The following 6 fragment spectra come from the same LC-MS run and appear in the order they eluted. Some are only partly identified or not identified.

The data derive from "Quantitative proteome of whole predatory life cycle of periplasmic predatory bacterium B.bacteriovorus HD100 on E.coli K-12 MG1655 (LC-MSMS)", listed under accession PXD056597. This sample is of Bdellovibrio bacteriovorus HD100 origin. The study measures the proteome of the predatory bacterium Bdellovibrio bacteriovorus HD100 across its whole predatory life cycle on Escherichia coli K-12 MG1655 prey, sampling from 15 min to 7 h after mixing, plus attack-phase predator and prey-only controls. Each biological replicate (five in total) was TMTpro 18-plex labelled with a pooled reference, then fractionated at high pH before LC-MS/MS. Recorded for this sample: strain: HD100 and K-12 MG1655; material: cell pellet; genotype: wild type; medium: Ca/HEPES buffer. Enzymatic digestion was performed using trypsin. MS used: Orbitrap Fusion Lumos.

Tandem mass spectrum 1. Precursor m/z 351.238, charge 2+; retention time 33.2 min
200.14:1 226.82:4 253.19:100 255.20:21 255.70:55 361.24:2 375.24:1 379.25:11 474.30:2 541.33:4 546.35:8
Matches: none found
Neutral mass: 700.461 Da

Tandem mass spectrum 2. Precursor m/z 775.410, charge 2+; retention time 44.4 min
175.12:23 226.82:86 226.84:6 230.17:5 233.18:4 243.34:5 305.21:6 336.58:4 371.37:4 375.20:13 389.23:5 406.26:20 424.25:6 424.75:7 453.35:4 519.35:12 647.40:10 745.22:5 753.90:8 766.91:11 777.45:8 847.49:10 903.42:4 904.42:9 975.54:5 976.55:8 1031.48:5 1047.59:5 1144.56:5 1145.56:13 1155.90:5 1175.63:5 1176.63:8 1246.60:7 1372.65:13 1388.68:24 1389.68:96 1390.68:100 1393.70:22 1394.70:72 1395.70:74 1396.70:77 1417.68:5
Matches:
* (+304.21)-TLQEAQAEAER [99%]
Explained intensity: 15% | Cleavages seen: 7 of 10 | Neutral mass: 1548.805 Da
Fragment matches: 175.12 (y1) | 305.21 (whole tag) | 375.20 (y3) | 406.26 (b1) | 519.35 (b2) | 647.40 (b3) | 847.49 (b5) | 903.42 (y8) | 975.54 (b6) | 1031.48 (y9) | 1144.56 (y10) | 1175.63 (b8) | 1176.63 (b8 isotope)

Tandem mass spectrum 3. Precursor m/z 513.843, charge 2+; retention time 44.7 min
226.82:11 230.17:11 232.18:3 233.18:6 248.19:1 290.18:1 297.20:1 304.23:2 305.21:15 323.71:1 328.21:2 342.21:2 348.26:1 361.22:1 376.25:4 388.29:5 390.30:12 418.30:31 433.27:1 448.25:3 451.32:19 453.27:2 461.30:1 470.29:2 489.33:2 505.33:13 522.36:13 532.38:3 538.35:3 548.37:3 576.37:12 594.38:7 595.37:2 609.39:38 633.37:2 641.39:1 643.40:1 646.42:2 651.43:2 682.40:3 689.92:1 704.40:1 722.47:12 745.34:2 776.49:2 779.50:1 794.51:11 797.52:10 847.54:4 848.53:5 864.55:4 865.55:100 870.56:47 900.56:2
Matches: no confident match
Neutral mass: 1025.671 Da

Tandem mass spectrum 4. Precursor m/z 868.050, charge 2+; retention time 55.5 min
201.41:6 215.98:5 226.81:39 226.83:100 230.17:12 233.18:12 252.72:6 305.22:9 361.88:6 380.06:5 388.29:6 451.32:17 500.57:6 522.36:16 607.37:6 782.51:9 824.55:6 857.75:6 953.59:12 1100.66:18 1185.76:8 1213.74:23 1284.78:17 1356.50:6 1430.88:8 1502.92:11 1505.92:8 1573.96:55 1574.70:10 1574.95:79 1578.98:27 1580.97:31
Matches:
* (+304.21)-SK(+304.21)EFIAK(+304.21) [95%]
Explained intensity: 23% | Cleavages seen: 5 of 6 | Neutral mass: 1734.085 Da
Fragment matches: 305.22 (whole tag) | 451.32 (y1) | 522.36 (y2) | 607.37 (b5 2+) | 782.51 (y4) | 824.55 (b2) | 953.59 (b3) | 1100.66 (b4) | 1213.74 (b5) | 1284.78 (b6)

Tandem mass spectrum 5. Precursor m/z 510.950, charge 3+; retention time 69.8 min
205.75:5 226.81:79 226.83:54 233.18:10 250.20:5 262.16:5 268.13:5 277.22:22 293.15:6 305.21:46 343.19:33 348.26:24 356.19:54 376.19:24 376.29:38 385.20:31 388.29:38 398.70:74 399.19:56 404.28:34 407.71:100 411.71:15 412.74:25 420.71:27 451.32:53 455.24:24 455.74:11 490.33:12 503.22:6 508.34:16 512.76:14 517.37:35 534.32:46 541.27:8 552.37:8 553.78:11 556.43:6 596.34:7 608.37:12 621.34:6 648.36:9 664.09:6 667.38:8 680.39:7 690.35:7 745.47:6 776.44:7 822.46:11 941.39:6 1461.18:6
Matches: no peptide assigned
Neutral mass: 1529.828 Da

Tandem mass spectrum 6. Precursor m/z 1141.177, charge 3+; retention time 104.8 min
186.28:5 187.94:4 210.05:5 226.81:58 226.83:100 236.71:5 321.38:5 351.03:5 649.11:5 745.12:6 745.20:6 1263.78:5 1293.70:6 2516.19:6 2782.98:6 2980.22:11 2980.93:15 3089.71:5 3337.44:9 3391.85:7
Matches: unassigned
Neutral mass: 3420.509 Da